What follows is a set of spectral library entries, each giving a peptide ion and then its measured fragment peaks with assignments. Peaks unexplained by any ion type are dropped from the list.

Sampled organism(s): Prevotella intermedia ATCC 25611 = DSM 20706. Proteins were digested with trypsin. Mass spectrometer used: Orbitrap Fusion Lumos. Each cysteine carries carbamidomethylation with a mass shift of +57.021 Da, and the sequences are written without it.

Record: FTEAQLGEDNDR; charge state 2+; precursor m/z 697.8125
"101.070","8.7" "immonium Q"
"102.054","7.0" "immonium E"
"112.087","11.6" "immonium R-17"
"120.080","44.0" "immonium F"
"157.108","10.9" "y1-18"
"158.092","8.4" "y1-17"
"175.118","49.7" "y1"
"200.103","10.9" "int(AQ)"
"221.128","38.2" "a2"
"231.097","14.5" "int(TE)"
"231.112","50.7" "b2-18"
"249.123","26.0" "b2"
"302.134","10.3" "int(TEA)"
"360.155","23.0" "b3-18"
"378.165","12.6" "b3"
"404.188","27.4" "y3"
"519.216","14.3" "y4"
"648.258","9.3" "y5"
"705.279","100.0" "y6"
"818.363","67.6" "y7"
"928.414","7.9" "y8-18"
"929.398","19.1" "y8-17"
"946.422","21.0" "y8"
"1017.459","35.0" "y9"
"1129.485","8.7" "y10-17"
"1146.502","19.9" "y10"
"1147.503","25.6" "y10 isotope"
ID confidence: very high